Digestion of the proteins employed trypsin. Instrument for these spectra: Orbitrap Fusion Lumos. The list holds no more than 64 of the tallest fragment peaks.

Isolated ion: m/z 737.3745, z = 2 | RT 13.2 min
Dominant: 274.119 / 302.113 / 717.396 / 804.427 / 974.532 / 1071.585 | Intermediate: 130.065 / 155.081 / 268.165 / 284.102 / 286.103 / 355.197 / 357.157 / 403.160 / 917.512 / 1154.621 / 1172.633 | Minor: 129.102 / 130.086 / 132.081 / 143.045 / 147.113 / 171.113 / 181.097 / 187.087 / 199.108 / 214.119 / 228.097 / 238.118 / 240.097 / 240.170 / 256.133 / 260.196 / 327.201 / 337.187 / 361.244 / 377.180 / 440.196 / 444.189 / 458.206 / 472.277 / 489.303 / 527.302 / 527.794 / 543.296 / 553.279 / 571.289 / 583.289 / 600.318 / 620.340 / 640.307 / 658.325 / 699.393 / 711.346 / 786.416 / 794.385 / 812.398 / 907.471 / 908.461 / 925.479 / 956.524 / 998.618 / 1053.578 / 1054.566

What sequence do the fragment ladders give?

For the precursor at m/z 737.3745 in charge state 2+, the neutral mass is 1472.734 Da.

Stepping through the y ions from the C-terminus, beginning from water plus a proton (19.018):
y1 147.113: +128.095 = K
y2 260.196: +113.083 = L/I
y3 361.244: +101.048 = T
y4 489.303: +128.059 = Q
y5 620.340: +131.037 = M
y6 717.396: +97.056 = P
y7 804.427: +87.031 = S
y8 917.512: +113.085 = L/I
y9 974.532: +57.020 = G
y10 1071.585: +97.053 = P
y11 1172.633: +101.048 = T
End of the y ladder to MH+: 301.11 = a gap consistent with D + W

Series: b; read from: N-terminus; start: a proton (1.007):
b2 302.113: +301.106 = a gap consistent with D + W
b3 403.160: +101.047 = T

Together the steps give (301.106 Da)TPGLSPMQTLK, with each open stretch written as its mass. Any L could be I.

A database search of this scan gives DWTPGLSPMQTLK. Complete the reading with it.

Gap 301.106 -> DW (301.106)
Peptide mass: 1472.733 Da (calculated).

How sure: very high
Peak identities:
* 1071.585 = y(10)
* 717.396 = y(6)
* 302.113 = b(2)
* 804.427 = y(7)
* 274.119 = a(2)
* 974.532 = y(9)
* 357.157 = internal-PMQ
* 284.102 = b(2)-H2O
* 917.512 = y(8)
* 155.081 = internal-PG
* 1172.633 = y(11)
* 1154.621 = y(11)-H2O
* 268.165 = internal-PGL
* 355.197 = internal-PGLS
* 403.160 = b(3)
* 361.244 = y(3)
* 489.303 = y(4)
* 147.113 = y(1)
* 458.206 = internal-PMQT
* 1053.578 = y(10)-H2O
* 1054.566 = y(10)-NH3
* 786.416 = y(7)-H2O
* 171.113 = internal-GL
* 571.289 = internal-PMQTL
* 260.196 = y(2)
* 129.102 = y(1)-H2O
* 620.340 = y(5)
* 444.189 = internal-SPMQ
* 583.289 = internal-PGLSPM
* 472.277 = y(4)-NH3
* 181.097 = internal-TP-H2O
* 130.086 = y(1)-NH3
* 956.524 = y(9)-H2O
* 199.108 = internal-TP